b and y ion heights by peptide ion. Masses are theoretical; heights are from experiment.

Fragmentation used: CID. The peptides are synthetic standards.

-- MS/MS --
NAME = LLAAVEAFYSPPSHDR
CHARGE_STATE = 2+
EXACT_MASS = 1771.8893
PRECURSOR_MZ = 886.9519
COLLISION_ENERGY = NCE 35
1598.785	4 b15
1483.758	2 b14
1475.691	1 y13
1404.654	4 y12
1346.699	1 b13
1305.586	27 y11
1176.543	22 y10
1162.614	3 b11
1105.506	25 y9
1065.562	21 b10
978.529	13 b9
958.438	46 y8
830.410	11 y15^2
815.466	12 b8
799.896	8 b15^2
795.374	67 y7
773.868	18 y14^2
742.383	4 b14^2
738.349	14 y13^2
708.342	100 y6
702.831	5 y12^2
668.398	10 b7
653.297	5 y11^2
611.290	9 y5
597.361	5 b6
588.775	1 y10^2
553.257	3 y9^2
514.237	4 y4
468.318	4 b5
427.205	3 y3
369.250	4 b4
298.213	3 b3

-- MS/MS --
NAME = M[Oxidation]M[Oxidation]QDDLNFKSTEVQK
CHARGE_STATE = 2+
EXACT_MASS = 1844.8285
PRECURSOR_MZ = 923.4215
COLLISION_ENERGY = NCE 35
1571.672	43 b13
1472.603	29 b12
1423.706	29 y12
1308.679	86 y11
1193.652	86 y10
1155.481	29 b9
1080.568	57 y9
1027.386	57 b8
966.525	43 y8
880.318	57 b7
850.369	71 b14^2
849.904	14 y14^2
819.457	57 y7
786.339	14 b13^2
776.386	43 y13^2
766.275	29 b6
691.362	100 y6
653.191	43 b5
604.330	29 y5
597.330	14 y10^2
538.164	29 b4
374.240	14 y3

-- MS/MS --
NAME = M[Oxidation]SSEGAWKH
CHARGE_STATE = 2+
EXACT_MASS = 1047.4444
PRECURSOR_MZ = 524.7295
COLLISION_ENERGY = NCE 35
901.416	14 y8
893.382	59 b8
814.384	50 y7
765.287	45 b7
727.352	32 y6
598.310	73 y5
579.208	14 b6
541.288	14 y4
508.171	32 b5
470.251	100 y3
451.149	18 b4
447.195	45 b8^2
407.696	5 y7^2
322.107	14 b3
284.172	14 y2
235.075	45 b2
156.077	59 y1

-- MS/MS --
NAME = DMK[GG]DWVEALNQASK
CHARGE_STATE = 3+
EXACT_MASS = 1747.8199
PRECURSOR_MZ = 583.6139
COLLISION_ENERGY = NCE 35
1202.551	2 b9
1089.467	8 b8
1018.430	8 b7
889.387	36 b6
860.447	54 y8
801.865	40 b13^2
790.319	12 b5
758.348	44 b12^2
751.884	96 y12^2
731.405	47 y7
722.830	9 b11^2
660.367	66 y6
658.801	20 b10^2
630.815	5 y11^2
604.240	5 b4
601.779	51 b9^2
573.301	3 y10^2
547.283	100 y5
545.237	58 b8^2
509.719	42 b7^2
489.213	12 b3
480.261	9 y9^2
445.197	47 b6^2
433.241	12 y4
430.727	55 y8^2
395.663	2 b5^2
366.206	16 y7^2
330.687	6 y6^2
305.182	11 y3
302.623	2 b4^2
274.145	4 y5^2
247.075	11 b2
234.145	18 y2
217.124	1 y4^2

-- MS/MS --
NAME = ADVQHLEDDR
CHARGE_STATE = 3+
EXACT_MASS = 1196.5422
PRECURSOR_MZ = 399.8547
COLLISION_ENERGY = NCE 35
784.358	2 y6
647.299	2 y5
563.760	28 y9^2
551.257	2 b5
534.215	6 y4
512.223	2 b9^2
506.246	100 y8^2
456.712	22 y7^2
454.709	4 b8^2
414.198	2 b4
405.173	3 y3
392.683	18 y6^2
332.674	1 b6^2
324.153	3 y5^2
290.146	9 y2
286.140	4 b3
187.071	15 b2
175.119	3 y1

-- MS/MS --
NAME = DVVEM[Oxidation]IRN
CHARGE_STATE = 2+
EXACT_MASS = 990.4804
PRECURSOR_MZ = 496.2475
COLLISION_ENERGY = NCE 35
859.434	66 b7
777.392	92 y6
703.333	38 b6
678.324	74 y5
590.249	26 b5
549.281	28 y4
443.214	19 b4
438.734	17 y7^2
430.221	36 b7^2
402.246	30 y3
389.200	100 y6^2
339.666	4 y5^2
314.171	26 b3
289.162	43 y2
275.144	2 y4^2
215.103	51 b2

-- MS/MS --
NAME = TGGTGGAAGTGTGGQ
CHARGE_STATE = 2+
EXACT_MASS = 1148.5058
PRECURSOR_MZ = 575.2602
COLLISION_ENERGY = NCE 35
1003.444	38 b14
946.422	19 b13
934.422	4 y12
889.401	54 b12
833.375	19 y11
788.353	17 b11
776.353	13 y10
731.332	83 b10
719.332	4 y9
648.295	63 y8
630.284	27 b9
520.236	33 y6
502.226	100 b7
431.188	8 b6
419.188	46 y5
374.167	12 b5
362.167	12 y4
317.146	12 b4
261.119	10 y3

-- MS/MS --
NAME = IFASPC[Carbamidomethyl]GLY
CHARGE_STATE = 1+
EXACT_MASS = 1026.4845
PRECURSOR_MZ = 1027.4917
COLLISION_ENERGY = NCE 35
914.408	3 y8
846.418	72 b8
767.339	11 y7
733.334	10 b7
696.302	36 y6
676.312	5 b6
609.270	100 y5
516.282	1 b5
512.217	2 y4
332.197	1 b3

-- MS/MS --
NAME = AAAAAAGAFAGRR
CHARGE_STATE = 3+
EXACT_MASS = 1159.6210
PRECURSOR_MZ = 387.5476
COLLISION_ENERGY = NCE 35
677.384	1 y6
545.299	4 y12^2
509.781	100 y11^2
484.251	2 b7
474.262	19 y10^2
459.279	1 y4
438.744	11 y9^2
403.225	7 y8^2
367.706	4 y7^2
356.193	2 b5
339.196	1 y6^2
285.156	2 b4
214.119	2 b3
175.119	2 y1
143.081	5 b2